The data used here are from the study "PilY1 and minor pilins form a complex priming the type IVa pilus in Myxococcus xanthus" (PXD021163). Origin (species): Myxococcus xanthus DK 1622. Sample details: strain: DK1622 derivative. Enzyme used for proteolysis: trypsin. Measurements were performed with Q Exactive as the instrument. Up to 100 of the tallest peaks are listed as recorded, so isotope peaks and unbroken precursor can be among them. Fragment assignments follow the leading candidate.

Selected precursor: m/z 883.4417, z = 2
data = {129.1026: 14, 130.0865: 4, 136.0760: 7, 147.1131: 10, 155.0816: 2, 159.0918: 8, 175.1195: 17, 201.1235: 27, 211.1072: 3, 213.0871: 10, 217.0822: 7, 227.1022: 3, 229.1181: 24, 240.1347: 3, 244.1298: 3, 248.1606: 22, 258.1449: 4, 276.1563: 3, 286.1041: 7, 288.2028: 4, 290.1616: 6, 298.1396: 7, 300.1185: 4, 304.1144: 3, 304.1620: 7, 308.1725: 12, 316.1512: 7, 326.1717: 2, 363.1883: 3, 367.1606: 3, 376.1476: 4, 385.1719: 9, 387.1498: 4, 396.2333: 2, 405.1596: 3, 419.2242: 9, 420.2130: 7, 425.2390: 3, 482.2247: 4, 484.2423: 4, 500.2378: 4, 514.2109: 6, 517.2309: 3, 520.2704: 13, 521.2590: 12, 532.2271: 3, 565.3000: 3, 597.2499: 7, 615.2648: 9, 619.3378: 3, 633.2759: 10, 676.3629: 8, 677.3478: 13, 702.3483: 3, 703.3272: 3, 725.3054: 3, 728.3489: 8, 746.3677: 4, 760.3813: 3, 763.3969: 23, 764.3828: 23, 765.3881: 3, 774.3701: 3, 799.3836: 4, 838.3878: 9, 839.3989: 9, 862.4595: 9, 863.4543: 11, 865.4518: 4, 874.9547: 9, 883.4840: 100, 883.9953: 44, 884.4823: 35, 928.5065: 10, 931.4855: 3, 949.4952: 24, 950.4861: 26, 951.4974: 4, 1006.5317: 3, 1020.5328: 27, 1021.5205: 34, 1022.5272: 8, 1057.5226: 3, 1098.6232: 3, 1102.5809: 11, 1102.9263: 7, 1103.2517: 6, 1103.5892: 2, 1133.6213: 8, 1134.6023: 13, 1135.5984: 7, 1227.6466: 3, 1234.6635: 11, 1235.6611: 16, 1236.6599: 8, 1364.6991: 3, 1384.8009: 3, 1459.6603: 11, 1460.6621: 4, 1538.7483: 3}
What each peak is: 147.1131: y1; 248.1606: y2; 419.2242: y4; 520.2704: y5; 619.3378: y6; 676.3629: y7; 763.3969: y8; 862.4595: y9; 949.4952: y10; 1020.5328: y11; 1133.6213: y12; 1234.6635: y13; 229.1181: b2; 316.1512: b3; 532.2271: b5; 633.2759: b6; 746.3677: b7; 129.1026: y1-H2O; 130.0865: y1-NH3; 931.4855: y10-H2O; 760.3813: y16-H2O^2+; 211.1072: b2-H2O; 298.1396: b3-H2O; 385.1719: b4-H2O; 514.2109: b5-H2O; 615.2648: b6-H2O; 728.3489: b7-H2O; 799.3836: b8-H2O; 201.1235: a2; 217.0822: SE internal; 240.1347: ASV-H2O internal; 244.1298: VSG internal; 258.1449: ASV internal; 286.1041: SSE-H2O internal; 304.1144: SSE internal; 405.1596: SSET internal; 1235.6611: y13 13C; 1236.6599: y13 13C2
Proposed sequence: DLSSETLASVSGVTGNTK, 0.99
Modifications: none; Chemical formula: C72H124N20O31; Mass error: -3.0 ppm; Bonds covered: 14 of 17; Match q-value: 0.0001; Species: Myxococcus xanthus